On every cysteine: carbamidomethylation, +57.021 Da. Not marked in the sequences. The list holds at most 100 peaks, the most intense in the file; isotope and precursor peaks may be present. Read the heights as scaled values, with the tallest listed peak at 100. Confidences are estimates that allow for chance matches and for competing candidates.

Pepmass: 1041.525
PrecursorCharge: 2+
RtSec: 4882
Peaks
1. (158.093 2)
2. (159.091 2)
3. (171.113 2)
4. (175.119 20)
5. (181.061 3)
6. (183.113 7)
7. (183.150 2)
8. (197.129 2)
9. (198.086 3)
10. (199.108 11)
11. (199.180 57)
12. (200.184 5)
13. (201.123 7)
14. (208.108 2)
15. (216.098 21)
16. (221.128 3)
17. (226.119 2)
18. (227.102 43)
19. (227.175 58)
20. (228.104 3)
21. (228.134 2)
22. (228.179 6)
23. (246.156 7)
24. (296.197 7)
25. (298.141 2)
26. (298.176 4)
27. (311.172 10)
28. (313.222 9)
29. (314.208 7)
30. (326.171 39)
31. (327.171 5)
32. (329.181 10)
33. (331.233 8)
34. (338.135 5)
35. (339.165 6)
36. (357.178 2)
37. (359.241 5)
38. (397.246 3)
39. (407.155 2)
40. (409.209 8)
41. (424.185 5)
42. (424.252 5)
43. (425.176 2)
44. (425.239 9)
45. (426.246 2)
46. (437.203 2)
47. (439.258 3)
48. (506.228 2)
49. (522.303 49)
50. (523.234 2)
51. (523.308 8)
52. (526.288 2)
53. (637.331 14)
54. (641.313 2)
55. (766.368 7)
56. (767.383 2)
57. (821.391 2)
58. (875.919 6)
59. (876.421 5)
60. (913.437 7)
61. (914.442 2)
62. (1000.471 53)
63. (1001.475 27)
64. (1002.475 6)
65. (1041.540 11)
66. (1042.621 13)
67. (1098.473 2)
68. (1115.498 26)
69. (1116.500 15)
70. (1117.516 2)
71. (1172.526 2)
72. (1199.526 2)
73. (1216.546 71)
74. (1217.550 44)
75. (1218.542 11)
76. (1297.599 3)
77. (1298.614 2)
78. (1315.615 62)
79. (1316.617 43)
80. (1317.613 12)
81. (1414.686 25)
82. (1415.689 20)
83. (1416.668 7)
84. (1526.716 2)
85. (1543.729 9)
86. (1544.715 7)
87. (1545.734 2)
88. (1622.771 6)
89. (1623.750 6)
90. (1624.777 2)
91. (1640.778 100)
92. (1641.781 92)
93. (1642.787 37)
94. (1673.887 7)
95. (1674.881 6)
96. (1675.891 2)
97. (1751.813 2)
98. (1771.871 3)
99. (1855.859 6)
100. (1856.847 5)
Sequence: no peptide assigned
Observed mass: 2081.035 Da

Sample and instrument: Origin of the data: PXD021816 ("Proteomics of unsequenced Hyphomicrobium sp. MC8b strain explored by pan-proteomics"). The sample originates from Hyphomicrobium sp. MC8b. The sample: strain: MC8b; material: cells; medium: mineral minimal medium; time: exponential phase; genome: PRJEB40967. The digestion used trypsin. For these measurements the instrument was Q Exactive HF.